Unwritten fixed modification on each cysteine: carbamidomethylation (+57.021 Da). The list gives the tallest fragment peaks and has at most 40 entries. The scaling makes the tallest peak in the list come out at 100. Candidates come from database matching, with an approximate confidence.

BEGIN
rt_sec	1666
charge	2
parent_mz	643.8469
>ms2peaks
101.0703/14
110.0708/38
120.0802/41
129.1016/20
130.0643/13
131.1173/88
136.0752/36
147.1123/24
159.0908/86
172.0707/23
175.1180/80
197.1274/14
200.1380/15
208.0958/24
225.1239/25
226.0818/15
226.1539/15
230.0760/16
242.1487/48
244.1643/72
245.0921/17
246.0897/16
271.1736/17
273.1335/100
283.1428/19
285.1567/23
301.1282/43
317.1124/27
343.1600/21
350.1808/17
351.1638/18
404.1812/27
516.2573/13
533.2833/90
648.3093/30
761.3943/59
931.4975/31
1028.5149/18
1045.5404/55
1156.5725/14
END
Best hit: LQNGILDNMIR [0.99]
Mods: none
Theoretical neutral mass: 1285.6813 Da
Intensity explained: 39%
Backbone bonds with an ion: 6 of 10
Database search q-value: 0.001
Organism: Clonorchis sinensis
Residues the ladder does not order: L1-Q2, G4-I5, N8-I10
Peaks accounted for: [(101.0703, "Imm-Q"), (175.1180, "y(1)"), (225.1239, "b(2)-NH3"), (242.1487, "b(2)"), (271.1736, "y(2)-NH3"), (285.1567, "NGI internal"), (343.1600, "LDN internal"), (516.2573, "y(4)-NH3"), (533.2833, "y(4)"), (648.3093, "y(5)"), (761.3943, "y(6)"), (931.4975, "y(8)"), (1028.5149, "y(9)-NH3"), (1045.5404, "y(9)"), (1156.5725, "y(10)-NH3")]

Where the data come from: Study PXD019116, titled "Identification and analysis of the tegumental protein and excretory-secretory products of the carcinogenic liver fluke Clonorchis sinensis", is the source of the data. Organisms in this study: Rattus norvegicus and Clonorchis sinensis. Sample details: time: adult stage. Proteolysis: trypsin. Data were collected on LTQ Orbitrap Elite.